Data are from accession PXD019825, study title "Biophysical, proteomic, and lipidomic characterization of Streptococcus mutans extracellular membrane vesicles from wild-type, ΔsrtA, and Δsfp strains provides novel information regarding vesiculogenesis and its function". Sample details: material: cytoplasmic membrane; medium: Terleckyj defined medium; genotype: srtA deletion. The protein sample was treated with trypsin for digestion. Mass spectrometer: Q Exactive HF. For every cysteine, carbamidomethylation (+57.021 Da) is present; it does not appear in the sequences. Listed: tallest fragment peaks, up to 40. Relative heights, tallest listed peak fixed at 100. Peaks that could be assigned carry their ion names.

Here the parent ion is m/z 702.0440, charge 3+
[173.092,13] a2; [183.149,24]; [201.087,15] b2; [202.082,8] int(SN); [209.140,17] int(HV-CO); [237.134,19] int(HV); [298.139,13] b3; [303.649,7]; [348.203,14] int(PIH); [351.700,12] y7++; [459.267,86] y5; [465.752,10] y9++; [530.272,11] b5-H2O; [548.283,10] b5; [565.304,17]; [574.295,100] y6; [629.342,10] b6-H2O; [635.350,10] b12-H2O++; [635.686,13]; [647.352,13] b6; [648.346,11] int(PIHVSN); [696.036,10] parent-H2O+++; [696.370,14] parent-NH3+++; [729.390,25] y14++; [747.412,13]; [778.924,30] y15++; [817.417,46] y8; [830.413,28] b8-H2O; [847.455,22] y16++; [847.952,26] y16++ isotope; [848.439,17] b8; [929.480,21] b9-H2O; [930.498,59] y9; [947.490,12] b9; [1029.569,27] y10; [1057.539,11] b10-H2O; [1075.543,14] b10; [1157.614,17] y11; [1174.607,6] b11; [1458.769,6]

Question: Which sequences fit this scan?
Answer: EAPIHVSNVQVLDKN[+0.9840]GVAGR, probability 99%